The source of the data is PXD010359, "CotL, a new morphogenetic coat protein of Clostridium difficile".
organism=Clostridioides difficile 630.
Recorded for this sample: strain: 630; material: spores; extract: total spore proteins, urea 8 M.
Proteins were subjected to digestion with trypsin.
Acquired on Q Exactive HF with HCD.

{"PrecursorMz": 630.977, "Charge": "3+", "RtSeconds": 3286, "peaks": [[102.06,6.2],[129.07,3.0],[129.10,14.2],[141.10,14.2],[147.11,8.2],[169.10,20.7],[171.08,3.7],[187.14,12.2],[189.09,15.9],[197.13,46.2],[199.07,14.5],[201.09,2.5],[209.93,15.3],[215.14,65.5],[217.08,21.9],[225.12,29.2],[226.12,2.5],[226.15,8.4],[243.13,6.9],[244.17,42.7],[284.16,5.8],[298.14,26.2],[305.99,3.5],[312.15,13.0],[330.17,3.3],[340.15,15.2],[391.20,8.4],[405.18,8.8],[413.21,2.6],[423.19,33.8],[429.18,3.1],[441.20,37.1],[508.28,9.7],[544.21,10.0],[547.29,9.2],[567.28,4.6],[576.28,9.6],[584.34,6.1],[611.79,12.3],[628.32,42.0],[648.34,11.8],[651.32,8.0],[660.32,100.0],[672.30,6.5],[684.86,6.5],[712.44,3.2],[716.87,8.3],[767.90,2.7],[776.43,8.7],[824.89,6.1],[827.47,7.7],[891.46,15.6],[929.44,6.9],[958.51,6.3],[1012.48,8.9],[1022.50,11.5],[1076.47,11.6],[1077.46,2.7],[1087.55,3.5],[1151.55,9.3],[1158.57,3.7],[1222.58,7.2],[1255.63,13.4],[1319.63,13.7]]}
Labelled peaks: 102.06 a(1) | 129.10 y(1)-18 | 141.10 int(PA-28) | 147.11 y(1) | 169.10 int(PA) | 189.09 int(DT-28) | 199.07 int(DT-18) | 201.09 int(AE) | 215.14 a(2) | 217.08 int(DT) | 225.12 b(2)-18 | 226.15 y(2)-18 | 243.13 b(2) | 244.17 y(2) | 298.14 int(PAE) | 330.17 a(3) | 340.15 b(3)-18 | 391.20 y(3) | 405.18 int(TGVM(ox)) | 429.18 int(PAEM) | 441.20 b(4)-18 | 544.21 int(PAEMD) | 547.29 y(5) | 567.28 y(10)-18^2 | 576.28 y(10)^2 | 584.34 y(6)-64 | 611.79 y(11)^2 | 628.32 y(12)-64^2 | 648.34 y(6) | 651.32 y(12)-18^2 | 660.32 y(12)^2 | 672.30 int(PAEMDK) | 684.86 y(13)-64^2 | 712.44 y(7)-64 | 716.87 y(13)^2 | 776.43 y(7) | 827.47 y(8)-64 | 891.46 y(8) | 958.51 y(9)-64 | 1022.50 y(9) | 1151.55 y(10) | 1222.58 y(11) | 1255.63 y(12)-64 | 1319.63 y(12)
Sequences that fit:
1) ELDTLPAEMDKTGVM(ox)PK 0.99
Modifications: oxidation on M15; Calculated mass: 1889.9115 Da; Intensity explained: 78%; Bond coverage: 13 of 16; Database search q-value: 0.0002; From protein: Acyl-CoA dehydrogenase, short-chain specific (acdB, Q188I5); Protein positions: 21-37; Observed mass: 1889.909 Da; Residues the ladder does not order: E1-L2, D3-T4, G13-V14